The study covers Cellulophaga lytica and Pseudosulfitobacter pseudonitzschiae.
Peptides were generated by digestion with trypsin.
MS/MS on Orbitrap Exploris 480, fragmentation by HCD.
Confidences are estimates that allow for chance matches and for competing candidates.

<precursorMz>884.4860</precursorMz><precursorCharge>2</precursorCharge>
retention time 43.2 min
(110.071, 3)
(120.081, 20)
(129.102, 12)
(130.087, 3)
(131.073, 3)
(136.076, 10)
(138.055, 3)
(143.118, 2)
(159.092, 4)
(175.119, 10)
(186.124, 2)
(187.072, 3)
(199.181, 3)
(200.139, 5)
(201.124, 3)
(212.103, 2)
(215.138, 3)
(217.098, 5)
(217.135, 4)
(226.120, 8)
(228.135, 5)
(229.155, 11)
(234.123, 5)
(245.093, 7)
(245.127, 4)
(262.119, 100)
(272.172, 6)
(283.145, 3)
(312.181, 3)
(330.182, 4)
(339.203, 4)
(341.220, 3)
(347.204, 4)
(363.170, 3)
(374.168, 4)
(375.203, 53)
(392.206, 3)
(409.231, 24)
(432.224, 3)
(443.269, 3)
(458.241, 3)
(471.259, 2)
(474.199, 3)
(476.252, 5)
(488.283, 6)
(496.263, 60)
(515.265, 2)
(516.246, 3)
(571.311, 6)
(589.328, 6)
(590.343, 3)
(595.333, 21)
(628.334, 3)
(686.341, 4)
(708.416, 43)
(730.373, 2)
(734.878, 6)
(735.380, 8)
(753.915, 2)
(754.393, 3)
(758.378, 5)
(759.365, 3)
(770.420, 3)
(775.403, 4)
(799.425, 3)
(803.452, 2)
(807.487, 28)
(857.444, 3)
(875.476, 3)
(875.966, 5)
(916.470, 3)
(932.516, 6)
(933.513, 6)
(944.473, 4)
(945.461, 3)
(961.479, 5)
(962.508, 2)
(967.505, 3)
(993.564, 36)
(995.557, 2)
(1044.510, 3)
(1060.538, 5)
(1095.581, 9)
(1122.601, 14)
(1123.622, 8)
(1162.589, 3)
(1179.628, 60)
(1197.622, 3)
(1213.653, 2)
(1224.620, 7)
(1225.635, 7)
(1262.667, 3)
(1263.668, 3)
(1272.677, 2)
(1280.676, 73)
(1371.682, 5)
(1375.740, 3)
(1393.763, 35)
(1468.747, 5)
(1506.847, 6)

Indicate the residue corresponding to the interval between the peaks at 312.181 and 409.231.
The separation is 97.050, consistent with proline (P) at residue mass 97.053.

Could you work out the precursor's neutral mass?
Neutral mass = 2 × (m/z − 1.00728) = 1766.957 Da.

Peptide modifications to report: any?
Modifications to report: none.

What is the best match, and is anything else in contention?
1) FNILTGEWVLVSPHR	99%

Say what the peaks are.
110.071 -> H immonium, 120.081 -> F immonium, 159.092 -> W immonium, 175.119 -> y1+, 187.072 -> GE internal, 200.139 -> NI-CO internal, 215.138 -> LT internal, 228.135 -> NI internal, 234.123 -> a2+, 245.093 -> b2-NH3+, 262.119 -> b2+, 312.181 -> y2+, 341.220 -> NIL internal, 347.204 -> a3+, 375.203 -> b3+, 392.206 -> y3-NH3+, 409.231 -> y3+, 471.259 -> b4-NH3+, 474.199 -> TGEW internal, 488.283 -> b4+, 496.263 -> y4+, 589.328 -> b5+, 595.333 -> y5+, 708.416 -> y6+, 758.378 -> b7-NH3+, 775.403 -> b7+, 807.487 -> y7+, 875.476 -> precursor-H2O++, 875.966 -> precursor-NH3++, 961.479 -> b8+, 993.564 -> y8+, 1060.538 -> b9+, 1122.601 -> y9+, 1162.589 -> y10-NH3+, 1179.628 -> y10+, 1262.667 -> y11-H2O+, 1263.668 -> y11-H2O+ iso1, 1280.676 -> y11+, 1375.740 -> y12-H2O+, 1393.763 -> y12+, 1506.847 -> y13+

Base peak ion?
m/z 262.119 is assigned as b2+, that is, the first 2 residues (FN), charge 1+.